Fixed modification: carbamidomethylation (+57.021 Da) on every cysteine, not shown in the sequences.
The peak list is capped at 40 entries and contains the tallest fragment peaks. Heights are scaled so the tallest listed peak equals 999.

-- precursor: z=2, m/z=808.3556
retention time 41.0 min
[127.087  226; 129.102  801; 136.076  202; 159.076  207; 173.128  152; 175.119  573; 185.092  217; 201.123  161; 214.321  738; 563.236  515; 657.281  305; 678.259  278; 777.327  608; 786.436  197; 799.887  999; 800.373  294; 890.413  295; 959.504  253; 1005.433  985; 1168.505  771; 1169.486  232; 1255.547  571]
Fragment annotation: 136.076 immonium Y | 159.076 b2 | 175.119 y1 | 563.236 y4 | 678.259 y5 | 777.327 y6 | 890.413 y7 | 1005.433 y8 | 1168.505 y9 | 1255.547 y10
Plausible peptides:
#1 TGTTSYDLVDNNCR | 99%
Mods: only the fixed ones
Formula: C64H102N20O27S
Share of listed intensity explained: 52%
Cleavages seen: 9 of 13
Order not fixed by the main ion series: T1-G2, N11-C13

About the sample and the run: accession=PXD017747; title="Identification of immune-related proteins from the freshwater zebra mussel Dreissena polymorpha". The sample derives from Dreissena polymorpha. The enzyme used for digestion was trypsin. The peptides were measured on Q Exactive HF.